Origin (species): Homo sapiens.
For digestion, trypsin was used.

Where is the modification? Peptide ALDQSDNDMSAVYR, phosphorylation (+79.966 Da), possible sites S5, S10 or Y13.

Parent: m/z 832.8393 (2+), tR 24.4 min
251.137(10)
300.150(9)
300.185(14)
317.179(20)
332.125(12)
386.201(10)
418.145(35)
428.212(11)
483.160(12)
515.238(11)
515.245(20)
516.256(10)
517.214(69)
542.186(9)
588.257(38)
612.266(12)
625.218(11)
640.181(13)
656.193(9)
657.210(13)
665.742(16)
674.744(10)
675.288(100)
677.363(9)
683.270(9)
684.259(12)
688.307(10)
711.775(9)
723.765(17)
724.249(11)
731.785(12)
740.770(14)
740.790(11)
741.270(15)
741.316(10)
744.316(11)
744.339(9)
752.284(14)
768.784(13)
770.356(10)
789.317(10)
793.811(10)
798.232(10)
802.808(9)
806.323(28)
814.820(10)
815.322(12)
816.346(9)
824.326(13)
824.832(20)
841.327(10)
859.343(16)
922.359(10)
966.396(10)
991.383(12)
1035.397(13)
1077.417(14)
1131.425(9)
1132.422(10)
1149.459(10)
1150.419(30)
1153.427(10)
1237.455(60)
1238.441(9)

The fragment evidence, y2 at 418.145, y3 at 517.214 and y4 at 588.257, agrees with Y13 but not with S10. The modification must be on Y13, not on S5, to fit y3 at 517.214, y4 at 588.257 and y5 at 675.288. The modification is placed on Y13, which gives ALDQSDNDMSAVY(+79.97)R.

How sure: 99%
Marked peaks: 300.150 -> b3 | 418.145 -> y2 | 428.212 -> b4 | 515.245 -> b5 | 517.214 -> y3 | 588.257 -> y4 | 612.266 -> b6-H2O | 674.744 -> y11-NH3++ | 675.288 -> y5 | 683.270 -> y11++ | 740.770 -> y12++ | 741.270 -> y12++ iso1 | 744.316 -> b7 | 806.323 -> y6 | 824.326 -> p-NH3++ | 824.832 -> p-NH3++ iso1 | 841.327 -> b8-H2O | 859.343 -> b8 | 1035.397 -> y8 | 1077.417 -> b10 | 1131.425 -> b11-NH3 | 1132.422 -> y9-H2O | 1150.419 -> y9 | 1237.455 -> y10